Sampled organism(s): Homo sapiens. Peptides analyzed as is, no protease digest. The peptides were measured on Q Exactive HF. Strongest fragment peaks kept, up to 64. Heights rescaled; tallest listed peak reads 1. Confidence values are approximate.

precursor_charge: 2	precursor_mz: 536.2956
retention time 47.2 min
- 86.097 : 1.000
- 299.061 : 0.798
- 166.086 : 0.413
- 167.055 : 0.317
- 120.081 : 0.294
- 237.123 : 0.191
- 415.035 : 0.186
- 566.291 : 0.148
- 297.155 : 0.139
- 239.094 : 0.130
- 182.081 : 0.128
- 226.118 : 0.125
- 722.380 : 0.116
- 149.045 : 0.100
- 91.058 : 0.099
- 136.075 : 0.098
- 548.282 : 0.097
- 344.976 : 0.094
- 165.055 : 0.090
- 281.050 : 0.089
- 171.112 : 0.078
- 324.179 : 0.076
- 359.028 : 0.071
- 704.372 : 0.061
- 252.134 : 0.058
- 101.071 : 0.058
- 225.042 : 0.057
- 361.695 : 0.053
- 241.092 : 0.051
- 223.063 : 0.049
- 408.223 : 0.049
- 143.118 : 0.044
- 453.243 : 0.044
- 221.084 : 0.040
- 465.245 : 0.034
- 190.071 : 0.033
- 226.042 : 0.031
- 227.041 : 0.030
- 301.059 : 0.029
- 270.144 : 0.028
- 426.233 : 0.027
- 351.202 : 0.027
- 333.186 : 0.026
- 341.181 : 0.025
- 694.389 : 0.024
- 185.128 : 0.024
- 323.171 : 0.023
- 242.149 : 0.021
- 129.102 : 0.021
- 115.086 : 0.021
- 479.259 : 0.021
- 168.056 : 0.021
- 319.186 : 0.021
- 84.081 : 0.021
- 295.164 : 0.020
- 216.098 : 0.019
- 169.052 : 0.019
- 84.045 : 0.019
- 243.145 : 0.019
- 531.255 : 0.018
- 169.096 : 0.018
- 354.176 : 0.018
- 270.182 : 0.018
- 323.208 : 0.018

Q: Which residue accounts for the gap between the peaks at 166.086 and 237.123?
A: Gap: 71.037 | Match: alanine (A) | Residue mass: 71.037

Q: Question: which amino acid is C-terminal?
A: The residue is phenylalanine (F).

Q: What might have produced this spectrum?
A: PQAPATVGLAF, confident, 99%

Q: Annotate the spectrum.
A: {"84.05": "imm. Q-NH3", "86.10": "imm. L/I", "101.07": "imm. Q", "120.08": "imm. F", "143.12": "GL-CO internal", "166.09": "y1+", "169.10": "AP internal", "171.11": "GL internal", "185.13": "LA internal", "226.12": "b2+", "237.12": "y2+", "242.15": "GLA internal", "252.13": "PAT-H2O internal", "270.14": "PAT internal", "270.18": "VGL internal", "297.16": "b3+", "341.18": "APAT internal", "426.23": "PATVG internal", "465.25": "b5+", "548.28": "b6-H2O+", "566.29": "b6+", "694.39": "a8+", "704.37": "b8-H2O+", "722.38": "b8+"}

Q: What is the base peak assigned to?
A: Assignment for m/z 86.097: imm. L/I, i.e. the immonium ion of leucine or isoleucine.

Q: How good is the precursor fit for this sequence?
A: Referenced to the computed m/z of 536.2953, the error is +0.6 ppm.

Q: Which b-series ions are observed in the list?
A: b2, b3, b5, b6 and b8.

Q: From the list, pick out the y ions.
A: y1 and y2.